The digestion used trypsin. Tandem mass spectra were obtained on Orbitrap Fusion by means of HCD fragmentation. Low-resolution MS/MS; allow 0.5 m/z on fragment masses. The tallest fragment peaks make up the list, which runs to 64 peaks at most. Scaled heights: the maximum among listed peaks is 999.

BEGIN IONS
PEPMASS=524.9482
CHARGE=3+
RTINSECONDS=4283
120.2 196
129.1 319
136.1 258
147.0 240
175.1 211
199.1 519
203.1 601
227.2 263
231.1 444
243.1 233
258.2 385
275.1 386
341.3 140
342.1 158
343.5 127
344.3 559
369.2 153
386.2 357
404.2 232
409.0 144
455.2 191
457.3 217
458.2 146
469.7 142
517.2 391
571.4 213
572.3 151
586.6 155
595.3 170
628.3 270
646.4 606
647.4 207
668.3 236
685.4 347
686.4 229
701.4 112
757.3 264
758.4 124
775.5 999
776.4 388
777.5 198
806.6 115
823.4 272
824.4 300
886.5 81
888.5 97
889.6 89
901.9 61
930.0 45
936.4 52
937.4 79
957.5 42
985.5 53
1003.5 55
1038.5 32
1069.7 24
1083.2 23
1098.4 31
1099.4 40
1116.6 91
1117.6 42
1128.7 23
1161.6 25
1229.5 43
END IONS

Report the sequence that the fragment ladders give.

The precursor appears at m/z 524.9482 with charge 3+; its neutral mass is 1571.823 Da.

Here is the y series, read from the C-terminus and starting from water plus a proton (19.018):
y1 147.0: +128.0 = K/Q
y2 275.1: +128.1 = K/Q
y3 404.2: +129.1 = E
y4 517.2: +113.0 = L/I
y5 646.4: +129.2 = E
y6 775.5: +129.1 = E
y7 888.5: +113.0 = L/I
y9 1116.6: +228.1 = tentatively D + L/I, or E + V, or M + P, or N + N, order unknown
y10 1229.5: +112.9 = L/I
From: last y ion; to: whole peptide (MH+); difference: 343.3 = a stretch that the mass alone does not identify

Stepping through the b ions from the N-terminus, beginning from a proton (1.007):
b2 231.1: +230.1 = tentatively D + D, or E + T, or M + V, order unknown
b3 344.3: +113.2 = L/I
b4 457.3: +113.0 = L/I
b5 571.4: +114.1 = N
b6 685.4: +114.0 = N

Reading, N- to C-terminus: <gap 230.1>LLNNLEELE(K/Q)(K/Q) (unresolved stretches are given as masses). Leu and Ile weigh the same, so both are written L.

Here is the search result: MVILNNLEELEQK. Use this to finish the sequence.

Gap 230.1 -> MV (230.109)
The peptide's calculated mass is 1571.823 Da.

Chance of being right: 0.99
Annotation:
- y1-H2O, 129.1
- y1, 147.0
- a2, 203.1
- b2, 231.1
- y2-NH3, 258.2
- y2, 275.1
- b6++, 343.5
- b3, 344.3
- y3-H2O, 386.2
- y3, 404.2
- b8-H2O++, 455.2
- b4, 457.3
- y4, 517.2
- b5, 571.4
- y5-H2O, 628.3
- y5, 646.4
- y5 isotope, 647.4
- b6, 685.4
- y6-H2O, 757.3
- y6-H2O isotope, 758.4
- y6, 775.5
- y6 isotope, 776.4
- y7, 888.5
- y8-NH3, 985.5
- b9-H2O, 1038.5
- y9, 1116.6
- y9 isotope, 1117.6
- y10, 1229.5